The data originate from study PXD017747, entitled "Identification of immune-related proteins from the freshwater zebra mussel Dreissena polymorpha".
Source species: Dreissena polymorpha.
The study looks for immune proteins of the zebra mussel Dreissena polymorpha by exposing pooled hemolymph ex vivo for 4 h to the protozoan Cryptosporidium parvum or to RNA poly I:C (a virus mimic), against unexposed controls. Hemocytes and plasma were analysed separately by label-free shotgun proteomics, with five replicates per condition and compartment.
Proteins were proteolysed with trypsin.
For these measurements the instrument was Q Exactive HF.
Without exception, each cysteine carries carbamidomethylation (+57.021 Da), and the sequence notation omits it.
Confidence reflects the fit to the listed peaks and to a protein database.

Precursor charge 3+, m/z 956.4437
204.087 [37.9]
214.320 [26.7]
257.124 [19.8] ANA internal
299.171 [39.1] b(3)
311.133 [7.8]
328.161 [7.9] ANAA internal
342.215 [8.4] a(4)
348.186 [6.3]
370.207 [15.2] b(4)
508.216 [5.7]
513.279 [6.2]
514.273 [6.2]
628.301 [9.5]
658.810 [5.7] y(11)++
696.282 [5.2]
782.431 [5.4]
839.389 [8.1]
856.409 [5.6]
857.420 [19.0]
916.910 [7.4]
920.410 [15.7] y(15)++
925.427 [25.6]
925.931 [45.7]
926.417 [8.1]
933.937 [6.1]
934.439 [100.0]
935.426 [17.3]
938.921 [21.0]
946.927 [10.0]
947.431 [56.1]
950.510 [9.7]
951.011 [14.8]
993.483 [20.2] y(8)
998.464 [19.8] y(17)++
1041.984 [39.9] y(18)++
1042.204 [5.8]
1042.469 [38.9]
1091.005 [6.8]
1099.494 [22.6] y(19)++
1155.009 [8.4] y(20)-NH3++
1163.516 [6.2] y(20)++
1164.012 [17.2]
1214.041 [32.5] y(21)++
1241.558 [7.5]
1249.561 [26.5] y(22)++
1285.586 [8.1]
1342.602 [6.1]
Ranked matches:
1) IANAATQDSGVYTCVAHDTKGCESRR (0.90)
Error: +0.2 ppm | Matched intensity: 34% | Bond coverage: 10 of 25 | Protein: Uncharacterized protein (DPMN_121836, A0A9D4GNJ1) | Position in protein: 123-148 | Species: Dreissena polymorpha | Observed mass: 2866.309 Da | Order taken from the database: I1-N3, G10-V11, Y12-V15, A16-D18, T19-R26